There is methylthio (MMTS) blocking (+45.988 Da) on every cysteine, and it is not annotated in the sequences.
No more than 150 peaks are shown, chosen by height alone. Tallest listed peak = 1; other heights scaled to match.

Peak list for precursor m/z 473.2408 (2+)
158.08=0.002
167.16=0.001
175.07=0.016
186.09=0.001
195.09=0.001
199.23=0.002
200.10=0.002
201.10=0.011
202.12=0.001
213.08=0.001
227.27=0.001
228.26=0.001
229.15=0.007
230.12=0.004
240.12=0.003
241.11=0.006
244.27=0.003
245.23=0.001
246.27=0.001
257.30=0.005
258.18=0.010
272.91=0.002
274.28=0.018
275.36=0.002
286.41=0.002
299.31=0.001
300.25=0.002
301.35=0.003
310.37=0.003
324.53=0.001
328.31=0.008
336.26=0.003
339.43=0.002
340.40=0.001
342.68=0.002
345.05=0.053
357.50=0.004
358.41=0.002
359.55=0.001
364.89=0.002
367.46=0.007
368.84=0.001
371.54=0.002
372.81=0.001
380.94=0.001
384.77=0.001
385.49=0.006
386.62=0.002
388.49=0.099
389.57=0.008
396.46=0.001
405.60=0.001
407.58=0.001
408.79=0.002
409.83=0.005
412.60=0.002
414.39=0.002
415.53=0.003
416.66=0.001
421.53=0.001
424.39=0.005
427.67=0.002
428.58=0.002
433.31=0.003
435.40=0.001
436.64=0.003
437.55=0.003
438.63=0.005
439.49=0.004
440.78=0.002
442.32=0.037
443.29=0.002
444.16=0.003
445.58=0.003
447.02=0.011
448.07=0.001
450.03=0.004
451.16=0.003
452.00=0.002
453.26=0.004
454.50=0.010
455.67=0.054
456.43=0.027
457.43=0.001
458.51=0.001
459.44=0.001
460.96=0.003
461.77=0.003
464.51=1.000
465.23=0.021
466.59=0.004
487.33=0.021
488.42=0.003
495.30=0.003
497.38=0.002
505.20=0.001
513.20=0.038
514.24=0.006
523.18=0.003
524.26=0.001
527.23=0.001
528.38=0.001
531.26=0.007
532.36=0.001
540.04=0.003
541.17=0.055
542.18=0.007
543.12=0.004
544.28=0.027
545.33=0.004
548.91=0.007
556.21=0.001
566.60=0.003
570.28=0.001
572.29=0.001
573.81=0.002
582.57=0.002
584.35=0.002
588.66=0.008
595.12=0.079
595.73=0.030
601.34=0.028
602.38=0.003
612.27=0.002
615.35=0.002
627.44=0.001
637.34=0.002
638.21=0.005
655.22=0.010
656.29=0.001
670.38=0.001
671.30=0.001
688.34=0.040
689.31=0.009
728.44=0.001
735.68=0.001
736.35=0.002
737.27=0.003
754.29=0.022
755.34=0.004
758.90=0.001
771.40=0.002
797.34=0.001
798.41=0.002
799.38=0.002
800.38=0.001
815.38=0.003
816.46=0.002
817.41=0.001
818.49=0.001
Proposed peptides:
1. QESGGVNVR (99%)
PTMs: none; Molecular formula: C37H64N14O15; Share of listed intensity explained: 62%; Precursor neutral mass: 944.467 Da
Peaks accounted for: 487.33 = y4, 544.28 = y5 +G, 601.34 = y6 +G, 688.34 = y7 +S, 345.05 = b3 +QES, 541.17 = b6-NH3, 754.29 = b8-NH3, 464.51 = parent-H2O++, 488.42 = y4 isotope, 542.18 = b6-NH3 isotope, 545.33 = y5 isotope, 602.38 = y6 isotope, 689.31 = y7 isotope, 755.34 = b8-NH3 isotope

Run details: This one is from Bemisia tabaci. Conditions of this sample: material: whole adult insects; medium: cotton seedlings. Digested with trypsin. Data were collected on LTQ Orbitrap Velos. Low-resolution MS/MS; allow 0.5 m/z on fragment masses.